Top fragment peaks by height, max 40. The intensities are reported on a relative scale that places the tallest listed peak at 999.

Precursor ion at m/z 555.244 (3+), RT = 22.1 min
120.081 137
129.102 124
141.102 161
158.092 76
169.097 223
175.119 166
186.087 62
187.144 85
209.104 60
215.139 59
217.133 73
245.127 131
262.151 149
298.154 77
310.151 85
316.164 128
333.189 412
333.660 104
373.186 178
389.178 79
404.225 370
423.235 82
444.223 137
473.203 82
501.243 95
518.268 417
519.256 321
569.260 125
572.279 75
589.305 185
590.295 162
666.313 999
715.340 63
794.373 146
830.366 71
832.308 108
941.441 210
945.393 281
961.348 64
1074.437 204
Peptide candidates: {"ITAHYEDDEAN[Deamidated]AASR": "80%", "something unlisted": "20%"}
Precursor neutral mass: 1662.710 Da
Interpreted peaks: 333.189: y(3), 404.225: y(4), 519.256: y(5), 945.393: b(8), 1074.437: b(9), 175.119: y(1), 590.295: y(6), 262.151: y(2), 245.127: y(2)-NH3, 316.164: y(3)-NH3, 501.243: y(5)-H2O, 187.144: a(2), 310.151: int(TAH), 473.203: b(8)(2+), 423.235: b(4), 158.092: y(1)-NH3, 572.279: y(6)-H2O, 830.366: b(7), 715.340: b(6), 209.104: int(AH), 215.139: b(2)

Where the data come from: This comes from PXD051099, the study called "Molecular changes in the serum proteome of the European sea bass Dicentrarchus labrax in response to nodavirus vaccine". The sample derives from Dicentrarchus labrax. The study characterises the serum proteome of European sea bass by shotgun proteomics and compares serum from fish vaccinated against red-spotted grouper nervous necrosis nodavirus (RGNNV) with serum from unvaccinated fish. Serum proteins run briefly into SDS-PAGE, excised as a single band, trypsin digested; peptides separated by reverse-phase nanoLC (Vanquish Neo) and analysed label-free on an Orbitrap Exploris 480. The sample: material: blood serum. Peptides were generated by digestion with trypsin. Spectra from Orbitrap Exploris 480.